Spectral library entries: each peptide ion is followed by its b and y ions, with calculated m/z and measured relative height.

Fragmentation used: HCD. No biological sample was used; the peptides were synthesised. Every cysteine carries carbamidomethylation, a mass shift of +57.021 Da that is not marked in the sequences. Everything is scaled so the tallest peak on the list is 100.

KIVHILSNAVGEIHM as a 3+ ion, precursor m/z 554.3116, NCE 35
150.06;7 [y1]
239.66;7 [b4²⁺]
242.19;3 [b2]
287.12;100 [y2]
296.20;10 [b5²⁺]
341.25;4 [b3]
343.17;4 [y6²⁺]
352.74;11 [b6²⁺]
396.26;7 [b7²⁺]
400.20;21 [y3]
453.28;19 [b8²⁺]
478.31;39 [b4]
488.80;23 [b9²⁺]
529.24;3 [y4]
538.33;2 [b10²⁺]
586.27;58 [y5]
591.40;18 [b5]
660.84;2 [y12²⁺]
685.33;18 [y6]
704.48;4 [b6]
756.37;6 [y7]
791.51;3 [b7]
870.41;3 [y8]
905.56;4 [b8]
957.45;6 [y9]
976.59;9 [b9]
1070.53;1 [y10]

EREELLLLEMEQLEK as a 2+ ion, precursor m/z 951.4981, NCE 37
147.11;41 [y1]
276.16;30 [y2]
286.15;9 [b2]
389.24;28 [y3]
415.19;6 [b3]
442.25;15 [b7²⁺]
498.79;13 [b8²⁺]
517.30;13 [y4]
544.24;21 [b4]
563.31;16 [b9²⁺]
646.34;7 [y5]
657.32;22 [b5]
770.40;52 [b6]
777.38;15 [y6]
813.92;1 [b13²⁺]
883.49;94 [b7]
906.42;9 [y7]
996.57;54 [b8]
1019.51;9 [y8]
1125.61;100 [b9]
1132.59;5 [y9]
1245.68;4 [y10]
1256.66;24 [b10]
1385.70;43 [b11]
1513.76;21 [b12]
1626.84;2 [b13]

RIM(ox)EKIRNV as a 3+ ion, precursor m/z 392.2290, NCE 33
118.09;4 [y1]
209.12;7 [b3²⁺]
232.13;3 [y2]
270.19;38 [b2]
315.21;3 [y5²⁺]
388.23;42 [y3]
394.23;2 [b6²⁺]
417.23;17 [b3]
472.28;3 [b7²⁺]
501.31;100 [y4]
529.30;5 [b8²⁺]
546.27;11 [b4]
629.41;16 [y5]
674.37;3 [b5]
758.45;7 [y6]

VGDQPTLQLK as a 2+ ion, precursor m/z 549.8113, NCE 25
147.11;5 [y1]
157.10;8 [b2]
260.20;7 [y2]
272.12;11 [b3]
350.22;4 [y6²⁺]
388.26;5 [y3]
400.18;26 [b4]
414.25;3 [y7²⁺]
471.77;3 [y8²⁺]
500.28;2 [y9²⁺]
501.34;3 [y4]
602.39;5 [y5]
699.44;100 [y6]
827.50;5 [y7]
839.43;2 [b8]
942.53;8 [y8]
952.51;2 [b9]
999.55;22 [y9]

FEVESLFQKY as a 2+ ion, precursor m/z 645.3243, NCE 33
182.08;4 [y1]
277.12;100 [b2]
310.18;27 [y2]
376.19;10 [b3]
438.23;7 [y3]
505.23;2 [b4]
585.30;9 [y4]
698.39;3 [y5]
705.35;2 [b6]
785.42;10 [y6]
914.46;11 [y7]
1013.53;18 [y8]
1142.57;4 [y9]

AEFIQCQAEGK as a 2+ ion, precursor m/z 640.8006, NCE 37
147.11;6 [y1]
201.09;100 [b2]
204.13;35 [y2]
333.18;17 [y3]
348.16;42 [b3]
404.21;29 [y4]
410.68;2 [y7²⁺]
461.24;2 [b4]
467.23;1 [y8²⁺]
532.27;13 [y5]
692.30;43 [y6]
820.36;35 [y7]
933.45;20 [y8]
1080.51;10 [y9]

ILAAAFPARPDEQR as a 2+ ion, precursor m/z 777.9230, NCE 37
175.12;81 [y1]
227.18;72 [b2]
298.21;59 [b3]
303.18;100 [y2]
369.25;27 [b4]
432.22;88 [y3]
440.29;12 [b5]
484.75;24 [y8²⁺]
558.28;15 [y9²⁺]
587.36;4 [b6]
593.80;6 [y10²⁺]
629.32;9 [y11²⁺]
644.30;41 [y5]
664.84;15 [y12²⁺]
721.38;18 [y13²⁺]
911.55;11 [b9]
968.49;14 [y8]
1115.56;5 [y9]
1123.63;89 [b11]
1186.60;3 [y10]
1252.67;35 [b12]
1328.67;6 [y12]

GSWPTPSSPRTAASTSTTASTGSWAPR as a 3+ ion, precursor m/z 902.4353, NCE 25
272.17;17 [y2]
673.34;25 [y6]
705.34;8 [y14²⁺]
774.39;25 [y7]
786.38;17 [b16²⁺]
861.42;42 [y8]
932.46;25 [y9]
1033.51;17 [y10]
1089.03;83 [y22²⁺]
1134.55;8 [y11]
1139.56;17 [y23²⁺]
1188.08;100 [y24²⁺]

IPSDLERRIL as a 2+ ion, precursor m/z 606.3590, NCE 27
132.10;2 [y1]
211.14;3 [b2]
400.26;36 [y6²⁺]
401.29;2 [y3]
413.20;5 [b4]
457.77;3 [y7²⁺]
484.27;15 [b8²⁺]
501.29;6 [y8²⁺]
540.81;8 [b9²⁺]
549.82;100 [y9²⁺]
557.39;16 [y4]
655.33;13 [b6]
799.51;4 [y6]
811.43;2 [b7]
1001.57;3 [y8]

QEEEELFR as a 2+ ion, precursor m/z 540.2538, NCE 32
175.12;51 [y1]
258.11;15 [b2]
322.19;86 [y2]
387.15;4 [b3]
435.27;75 [y3]
564.31;83 [y4]
645.24;1 [b5]
693.36;73 [y5]
822.40;100 [y6]
905.39;1 [b7]
951.44;21 [y7]

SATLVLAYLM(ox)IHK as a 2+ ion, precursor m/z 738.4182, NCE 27
147.11;14 [y1]
159.08;4 [b2]
260.12;24 [b3]
284.17;9 [y2]
373.21;37 [b4]
472.28;35 [b5]
502.78;6 [y8²⁺]
544.29;9 [y4]
552.32;9 [y9²⁺]
585.36;13 [b6]
608.86;10 [y10²⁺]
656.40;6 [b7]
657.38;15 [y5]
659.38;15 [y11²⁺]
694.90;4 [y12²⁺]
820.44;42 [y6]
891.48;70 [y7]
1004.56;100 [y8]
1103.63;34 [y9]
1216.71;6 [y10]
1329.72;4 [b12]

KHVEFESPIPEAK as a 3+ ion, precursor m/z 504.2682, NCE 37
147.11;5 [y1]
218.15;36 [y2]
222.63;4 [y4²⁺]
266.16;7 [b2]
321.17;2 [b5²⁺]
327.69;4 [y6²⁺]
347.19;4 [y3]
365.23;5 [b3]
385.70;2 [b6²⁺]
429.21;3 [b7²⁺]
444.25;100 [y4]
477.74;3 [b8²⁺]
494.27;6 [b4]
557.33;6 [y5]
623.32;2 [y11²⁺]
641.34;5 [b5]
654.38;12 [y6]
741.41;5 [y7]
770.38;4 [b6]
857.42;7 [b7]